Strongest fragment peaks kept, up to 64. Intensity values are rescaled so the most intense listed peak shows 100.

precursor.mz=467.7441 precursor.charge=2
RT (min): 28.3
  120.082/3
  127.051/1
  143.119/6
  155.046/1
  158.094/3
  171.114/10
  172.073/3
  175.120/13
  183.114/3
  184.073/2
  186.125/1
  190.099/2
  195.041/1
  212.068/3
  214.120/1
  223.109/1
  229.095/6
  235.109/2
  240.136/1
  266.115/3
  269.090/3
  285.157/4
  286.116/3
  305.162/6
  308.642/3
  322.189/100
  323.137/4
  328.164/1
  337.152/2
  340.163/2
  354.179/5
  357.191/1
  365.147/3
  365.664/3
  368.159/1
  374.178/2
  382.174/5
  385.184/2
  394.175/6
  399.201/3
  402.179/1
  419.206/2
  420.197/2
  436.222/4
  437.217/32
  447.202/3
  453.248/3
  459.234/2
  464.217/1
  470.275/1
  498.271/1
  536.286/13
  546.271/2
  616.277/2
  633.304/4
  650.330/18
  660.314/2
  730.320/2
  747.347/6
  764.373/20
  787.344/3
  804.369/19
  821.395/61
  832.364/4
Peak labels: immonium F = 120.082 | a2 = 143.119 | y1-NH3 = 158.094 | b2 = 171.114 | internal-GN = 172.073 | y1 = 175.120 | internal-NV-CO = 186.125 | internal-NV = 214.120 | internal-NN = 229.095 | b3 = 285.157 | internal-GNN = 286.116 | y2-NH3 = 305.162 | y2 = 322.189 | internal-NNV = 328.164 | y6-NH3++ = 374.178 | b4-NH3 = 382.174 | internal-GNNV = 385.184 | b4 = 399.201 | y3-H2O = 419.206 | y3 = 437.217 | parent-NH3++ = 459.234 | a5 = 470.275 | b5 = 498.271 | y4 = 536.286 | y5-NH3 = 633.304 | y5 = 650.330 | y6-NH3 = 747.347 | y6 = 764.373 | y7-NH3 = 804.369 | y7 = 821.395
Interpretation: LGNNVDFR
Estimated confidence: secure, 99%
Calculated monoisotopic mass: 933.4668 Da
Mass error: +7.3 ppm
Explained intensity: 80%
From protein: Collagen alpha-1(IX) chain (COL9A1, P20849)
Protein positions: 89-96
Measured neutral mass: 933.474 Da
Order not fixed by the main ion series: none

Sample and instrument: The analysed material came from Homo sapiens. The protease used was trypsin. For these spectra the fragmentation method was HCD.